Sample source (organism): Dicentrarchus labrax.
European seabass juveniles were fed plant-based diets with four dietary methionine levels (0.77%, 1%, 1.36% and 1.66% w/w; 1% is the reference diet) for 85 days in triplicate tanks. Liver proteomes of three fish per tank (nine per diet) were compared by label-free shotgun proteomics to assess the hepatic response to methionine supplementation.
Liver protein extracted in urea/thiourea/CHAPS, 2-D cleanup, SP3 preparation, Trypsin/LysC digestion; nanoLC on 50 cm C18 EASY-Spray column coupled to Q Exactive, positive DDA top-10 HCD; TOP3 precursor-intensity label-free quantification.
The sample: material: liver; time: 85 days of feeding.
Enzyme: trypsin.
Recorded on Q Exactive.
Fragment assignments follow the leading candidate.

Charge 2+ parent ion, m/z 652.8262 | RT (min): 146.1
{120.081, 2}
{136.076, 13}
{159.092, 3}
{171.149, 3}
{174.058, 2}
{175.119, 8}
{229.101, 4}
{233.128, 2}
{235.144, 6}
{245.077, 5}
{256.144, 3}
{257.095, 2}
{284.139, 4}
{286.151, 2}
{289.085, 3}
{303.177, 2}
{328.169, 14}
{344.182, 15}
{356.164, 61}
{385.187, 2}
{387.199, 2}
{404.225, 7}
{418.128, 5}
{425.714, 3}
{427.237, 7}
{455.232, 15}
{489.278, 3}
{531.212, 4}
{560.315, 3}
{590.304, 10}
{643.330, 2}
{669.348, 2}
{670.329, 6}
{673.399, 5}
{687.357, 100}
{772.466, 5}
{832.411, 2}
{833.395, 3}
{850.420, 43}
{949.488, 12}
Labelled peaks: y1+ +R = 175.119 | y2+ +Q = 303.177 | y3+ +T = 404.225 | y4+ +W = 590.304 | y5+ +P = 687.357 | y5++ = 344.182 | y6+ +Y = 850.420 | y6++ = 425.714 | y7+ +V = 949.488 | b2+ +C(pyrocam)L = 257.095 | b3+ +V = 356.164 | b4+ +V = 455.232 | y2-NH3+ = 286.151 | y3-NH3+ = 387.199 | y5-H2O+ = 669.348 | y5-NH3+ = 670.329 | y6-H2O+ = 832.411 | y6-NH3+ = 833.395 | a2+ = 229.101 | a3+ = 328.169 | a4+ = 427.237 | PW-CO internal = 256.144 | PW internal = 284.139 | PWT internal = 385.187 | Imm-Y = 136.076 | Imm-W = 159.092
Best hit: C(pyrocam)LVVYPWTQR
Certainty: 75%
Precursor neutral mass: 1303.638 Da